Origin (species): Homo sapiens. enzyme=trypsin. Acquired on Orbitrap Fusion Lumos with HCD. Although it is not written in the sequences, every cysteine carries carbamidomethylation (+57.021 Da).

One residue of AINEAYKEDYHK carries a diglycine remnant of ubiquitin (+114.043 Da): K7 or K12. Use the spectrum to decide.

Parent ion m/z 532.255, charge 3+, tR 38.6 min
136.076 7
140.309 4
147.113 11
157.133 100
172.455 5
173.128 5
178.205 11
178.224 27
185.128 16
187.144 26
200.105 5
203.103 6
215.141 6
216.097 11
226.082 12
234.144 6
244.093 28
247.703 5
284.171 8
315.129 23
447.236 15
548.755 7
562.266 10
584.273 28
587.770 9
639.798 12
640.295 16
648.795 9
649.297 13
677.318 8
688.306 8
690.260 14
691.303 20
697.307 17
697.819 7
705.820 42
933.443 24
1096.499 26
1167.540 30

The modification is placed on K7, which gives AINEAYK[GG]EDYHK. Fits K7, not K12: y1 at 147.113, y3 at 447.236 and y5 at 691.303.

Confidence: 99%
Annotation: [(136.076, "Y immonium"), (147.113, "y1"), (157.133, "a2"), (185.128, "b2"), (216.097, "internal NE-CO"), (226.082, "internal NE-H2O"), (244.093, "internal NE"), (284.171, "y2"), (315.129, "internal NEA"), (447.236, "y3"), (548.755, "y7++"), (562.266, "y4"), (584.273, "y8++"), (648.795, "y9++"), (649.297, "y9++ isotope"), (691.303, "y5"), (697.307, "y10-NH3++"), (705.820, "y10++"), (933.443, "y6"), (1096.499, "y7"), (1167.540, "y8")]